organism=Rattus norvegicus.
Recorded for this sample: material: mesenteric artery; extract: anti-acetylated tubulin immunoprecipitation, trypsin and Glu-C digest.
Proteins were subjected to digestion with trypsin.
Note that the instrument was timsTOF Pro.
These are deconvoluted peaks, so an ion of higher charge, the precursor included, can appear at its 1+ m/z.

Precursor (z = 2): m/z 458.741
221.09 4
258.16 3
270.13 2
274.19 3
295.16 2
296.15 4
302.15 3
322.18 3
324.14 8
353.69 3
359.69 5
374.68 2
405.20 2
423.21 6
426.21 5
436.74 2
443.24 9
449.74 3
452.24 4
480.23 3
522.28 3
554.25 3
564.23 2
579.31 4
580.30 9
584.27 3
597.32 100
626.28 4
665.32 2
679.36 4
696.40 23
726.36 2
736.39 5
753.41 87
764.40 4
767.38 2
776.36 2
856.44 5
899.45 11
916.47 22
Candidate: YGVHWVR (95%)
Mods: none
Molecular formula: C44H61N13O9
Matched intensity: 78%
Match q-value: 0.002
Protein's organism: Rattus norvegicus
Measured neutral mass: 915.467 Da
Termini: one end was not made by the enzyme
Marked peaks: 597.32 is y4, 753.41 is y6, 696.40 is y5, 916.47 is p, 580.30 is y4-NH3, 443.24 is y3-NH3, 324.14 is internal-HW, 736.39 is y6-NH3, 679.36 is y5-NH3, 221.09 is b2, 296.15 is internal-HW-CO, 480.23 is internal-GVHW, 274.19 is y2, 449.74 is p-H2O^2, 522.28 is internal-VHWV, 302.15 is b3-H2O